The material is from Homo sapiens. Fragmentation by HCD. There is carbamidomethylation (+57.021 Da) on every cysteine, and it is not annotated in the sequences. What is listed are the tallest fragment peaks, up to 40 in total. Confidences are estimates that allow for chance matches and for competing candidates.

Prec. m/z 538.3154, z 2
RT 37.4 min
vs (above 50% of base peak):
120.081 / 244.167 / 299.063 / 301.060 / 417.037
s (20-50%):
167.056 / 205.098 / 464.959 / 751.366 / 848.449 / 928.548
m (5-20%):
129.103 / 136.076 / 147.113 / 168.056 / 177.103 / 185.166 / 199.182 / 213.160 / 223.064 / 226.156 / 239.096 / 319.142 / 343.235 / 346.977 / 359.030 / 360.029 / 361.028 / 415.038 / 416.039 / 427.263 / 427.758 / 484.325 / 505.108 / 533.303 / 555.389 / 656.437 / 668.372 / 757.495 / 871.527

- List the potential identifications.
  1) FGNTTIVVPK: 99%

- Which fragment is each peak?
  120.081 imm F, 129.103 y1-18, 147.113 y1, 177.103 a2, 205.098 b2, 226.156 y2-18, 244.167 y2, 319.142 b3, 343.235 y3, 427.263 y8-18^2+, 427.758 y8-17^2+, 555.389 y5, 656.437 y6, 871.527 y8, 928.548 y9

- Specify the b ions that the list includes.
  b2 and b3.

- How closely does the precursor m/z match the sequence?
  Theoretical m/z = 538.3109, thus error = +8.3 ppm.

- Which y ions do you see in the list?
  y1, y2, y3, y5, y6, y8 and y9.

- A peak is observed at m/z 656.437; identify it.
  Peak m/z 656.437 -> y6: the last 6 residues (TIVVPK), charge 1+.